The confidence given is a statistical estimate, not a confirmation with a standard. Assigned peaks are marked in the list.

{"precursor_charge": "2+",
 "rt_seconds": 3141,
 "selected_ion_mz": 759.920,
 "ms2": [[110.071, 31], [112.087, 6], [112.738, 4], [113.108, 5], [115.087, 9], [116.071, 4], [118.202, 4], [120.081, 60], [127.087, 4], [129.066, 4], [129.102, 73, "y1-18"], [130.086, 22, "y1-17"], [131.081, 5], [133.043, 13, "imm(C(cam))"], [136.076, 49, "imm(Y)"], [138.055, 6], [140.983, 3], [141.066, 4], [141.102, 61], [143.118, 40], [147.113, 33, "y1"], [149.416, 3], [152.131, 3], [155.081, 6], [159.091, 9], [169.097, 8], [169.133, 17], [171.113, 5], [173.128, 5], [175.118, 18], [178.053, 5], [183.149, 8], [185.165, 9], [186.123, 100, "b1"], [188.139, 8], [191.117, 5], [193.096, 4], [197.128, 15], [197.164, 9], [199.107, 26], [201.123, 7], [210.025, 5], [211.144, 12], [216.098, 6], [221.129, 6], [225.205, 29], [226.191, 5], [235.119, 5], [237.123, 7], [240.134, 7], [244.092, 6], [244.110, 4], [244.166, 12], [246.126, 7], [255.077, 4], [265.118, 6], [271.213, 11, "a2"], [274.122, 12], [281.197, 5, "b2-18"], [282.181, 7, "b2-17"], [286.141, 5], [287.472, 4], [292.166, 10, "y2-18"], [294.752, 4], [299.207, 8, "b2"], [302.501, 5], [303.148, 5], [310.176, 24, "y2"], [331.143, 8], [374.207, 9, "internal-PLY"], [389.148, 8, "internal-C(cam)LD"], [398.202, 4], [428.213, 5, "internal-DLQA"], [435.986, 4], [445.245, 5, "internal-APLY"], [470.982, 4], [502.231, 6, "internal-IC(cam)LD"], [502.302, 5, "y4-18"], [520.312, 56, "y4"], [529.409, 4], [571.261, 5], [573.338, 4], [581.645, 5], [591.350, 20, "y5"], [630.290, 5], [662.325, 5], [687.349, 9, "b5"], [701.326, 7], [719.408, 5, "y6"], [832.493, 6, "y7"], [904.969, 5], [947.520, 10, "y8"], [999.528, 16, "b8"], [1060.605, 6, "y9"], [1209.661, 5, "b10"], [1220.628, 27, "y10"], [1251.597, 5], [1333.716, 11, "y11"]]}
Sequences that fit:
- (cam)-KIC(cam)LDLQAPLYK: likely, 65%
- K(cam)IC(cam)LDLQAPLYK: long shot, 25%
Too few site-determining ions to place the modification firmly.
Protein: Platelet factor 4 (PF4, P02776); Residues: 81-92; Neutral mass: 1517.825 Da

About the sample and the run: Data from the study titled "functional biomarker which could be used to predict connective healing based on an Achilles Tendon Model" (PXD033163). The origin of the sample is Homo sapiens. Recorded for this sample: material: Achilles tendon biopsy; clinical group: acute Achilles tendon rupture; method: C18 nanoLC, Q Exactive HF, data-dependent HCD. Digestion protease: trypsin. How were the ions fragmented? By HCD.